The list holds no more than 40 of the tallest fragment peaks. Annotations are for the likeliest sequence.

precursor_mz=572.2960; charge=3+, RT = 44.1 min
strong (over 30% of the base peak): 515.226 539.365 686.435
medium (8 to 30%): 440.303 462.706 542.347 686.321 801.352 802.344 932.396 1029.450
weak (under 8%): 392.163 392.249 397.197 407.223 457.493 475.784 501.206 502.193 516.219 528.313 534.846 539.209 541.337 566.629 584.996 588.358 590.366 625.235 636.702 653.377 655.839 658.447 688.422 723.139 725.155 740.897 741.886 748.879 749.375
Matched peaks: y(6) (686.32), y(7) +D (801.35), y(8) +M (932.40), y(9) +P (1029.45), y(9)++ (515.23), b(4) (440.30), b(5) +V (539.37), b(6) +F (686.44), b(7)++ +P (392.25), b(12)++ (655.84), b(13)++ +W (748.88), precursor-NH3+++ (566.63), b(13)++ 13C (749.38)
Matches:
  GRLLVFPMDGSHWLS [0.99]
Modified residues: none | Calculated mass: 1713.8661 Da | Precursor error: +0.0 ppm

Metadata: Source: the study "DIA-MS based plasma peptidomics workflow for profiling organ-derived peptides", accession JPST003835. The material is from Mus musculus. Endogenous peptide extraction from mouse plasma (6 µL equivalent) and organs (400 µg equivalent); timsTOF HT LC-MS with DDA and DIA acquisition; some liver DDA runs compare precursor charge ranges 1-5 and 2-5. Sample details: material: liver; extract: endogenous peptide extract. Proteolytic digestion was not part of the sample preparation. Instrument for these spectra: timsTOF HT.